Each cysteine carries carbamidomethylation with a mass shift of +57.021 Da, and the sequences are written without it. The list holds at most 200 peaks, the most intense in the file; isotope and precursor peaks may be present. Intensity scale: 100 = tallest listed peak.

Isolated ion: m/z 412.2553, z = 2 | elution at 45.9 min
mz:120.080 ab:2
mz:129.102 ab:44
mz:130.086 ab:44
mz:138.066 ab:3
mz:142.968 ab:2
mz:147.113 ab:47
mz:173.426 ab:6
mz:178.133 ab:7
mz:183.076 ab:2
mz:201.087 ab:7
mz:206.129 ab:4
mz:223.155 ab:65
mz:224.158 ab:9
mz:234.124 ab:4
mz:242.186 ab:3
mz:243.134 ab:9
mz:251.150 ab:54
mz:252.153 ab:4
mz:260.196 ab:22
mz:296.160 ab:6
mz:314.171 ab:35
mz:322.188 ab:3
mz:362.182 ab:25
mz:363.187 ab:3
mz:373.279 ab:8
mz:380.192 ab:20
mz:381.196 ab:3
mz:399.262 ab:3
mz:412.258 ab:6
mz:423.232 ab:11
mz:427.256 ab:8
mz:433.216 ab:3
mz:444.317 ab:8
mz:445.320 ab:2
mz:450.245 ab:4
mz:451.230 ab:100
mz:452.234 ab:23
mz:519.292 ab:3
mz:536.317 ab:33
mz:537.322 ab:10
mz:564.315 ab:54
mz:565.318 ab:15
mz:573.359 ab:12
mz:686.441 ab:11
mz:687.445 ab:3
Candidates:
1. HLEALLK [about even]
2. HIEALLK [about even]
These differ only by I and L, which have the same mass.
Fragment annotation for the leading candidate: 129.102 y1-H2O, 130.086 y1-NH3, 147.113 y1, 183.076 internal EA-H2O, 201.087 internal EA, 223.155 a2, 224.158 a2 isotope, 242.186 y2-H2O, 243.134 internal LE, 251.150 b2, 252.153 b2 isotope, 260.196 y2, 296.160 internal LEA-H2O, 314.171 internal LEA, 362.182 b3-H2O, 363.187 b3-H2O isotope, 373.279 y3, 380.192 b3, 381.196 b3 isotope, 412.258 precursor++, 423.232 a4, 427.256 internal LEAL, 433.216 b4-H2O, 444.317 y4, 445.320 y4 isotope, 451.230 b4, 452.234 b4 isotope, 536.317 a5, 537.322 a5 isotope, 564.315 b5, 565.318 b5 isotope, 573.359 y5, 686.441 y6, 687.445 y6 isotope

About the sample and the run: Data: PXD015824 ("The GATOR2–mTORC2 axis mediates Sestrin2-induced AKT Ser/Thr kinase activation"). organism=Homo sapiens. Conditions of this sample: strain: HepG2; material: cell lysate; extract: anti-Flag pull-down; time: 24 h after adenovirus. The protein sample was treated with trypsin for digestion. The instrument was Orbitrap Fusion, and the fragmentation method was HCD.